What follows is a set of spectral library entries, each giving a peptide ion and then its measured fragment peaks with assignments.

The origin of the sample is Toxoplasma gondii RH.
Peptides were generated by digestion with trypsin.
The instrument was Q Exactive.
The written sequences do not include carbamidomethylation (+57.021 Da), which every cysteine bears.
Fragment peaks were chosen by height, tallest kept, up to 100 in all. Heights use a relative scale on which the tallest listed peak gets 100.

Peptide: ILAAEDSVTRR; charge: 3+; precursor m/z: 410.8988
86.097 Th, 100 immonium L/I
87.055 Th, 7
102.055 Th, 9 immonium E
104.053 Th, 6
110.072 Th, 13
115.087 Th, 8 internal AA-CO
120.081 Th, 1
129.102 Th, 13
129.112 Th, 2
130.086 Th, 2
136.077 Th, 7
143.082 Th, 5 internal AA
143.118 Th, 5
147.113 Th, 6
155.082 Th, 1
157.134 Th, 4 internal LA-CO
164.107 Th, 2
171.113 Th, 1
173.091 Th, 2 internal AE-CO
175.120 Th, 10 y_1+
178.054 Th, 2
185.129 Th, 2 internal LA
186.125 Th, 2
199.181 Th, 13 a_2+
201.088 Th, 2 internal AE
202.083 Th, 4
209.983 Th, 4
226.156 Th, 5
227.176 Th, 2 b_2+
235.118 Th, 2
266.162 Th, 2
269.108 Th, 2
305.825 Th, 2
309.688 Th, 9 y_5++
367.203 Th, 2 y_6++
408.747 Th, 2
460.238 Th, 7
467.243 Th, 5 y_8++
502.760 Th, 14 y_9++
517.344 Th, 2
559.303 Th, 4 y_10++
575.316 Th, 2
703.414 Th, 12
716.364 Th, 2
816.476 Th, 4
Confidence: very strong, 99%

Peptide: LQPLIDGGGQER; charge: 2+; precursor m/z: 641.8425
101.071 Th, 7 immonium Q
102.055 Th, 12 immonium E
105.066 Th, 22
110.072 Th, 38
115.087 Th, 5
120.081 Th, 20
127.087 Th, 6
129.102 Th, 52
130.087 Th, 5
131.118 Th, 92
136.076 Th, 28
143.118 Th, 13
145.061 Th, 11
147.113 Th, 16
155.081 Th, 5
171.112 Th, 5
173.130 Th, 25
175.119 Th, 43 y_1+
178.054 Th, 7
183.150 Th, 100 internal PL-CO
185.166 Th, 5
199.181 Th, 5
200.103 Th, 6
208.098 Th, 15
210.025 Th, 6
210.944 Th, 12
211.144 Th, 88 internal PL
225.124 Th, 37 b_2-NH3+
242.150 Th, 61 b_2+
306.203 Th, 9
324.229 Th, 7 internal PLI
439.256 Th, 16 internal PLID
521.270 Th, 26 y_10++
546.260 Th, 6 y_5+
603.286 Th, 93 y_6+
659.338 Th, 6
718.313 Th, 72 y_7+
729.428 Th, 17
730.364 Th, 11
831.397 Th, 76 y_8+
944.473 Th, 19 y_9+
1041.536 Th, 80 y_10+
Confidence: very strong, 99%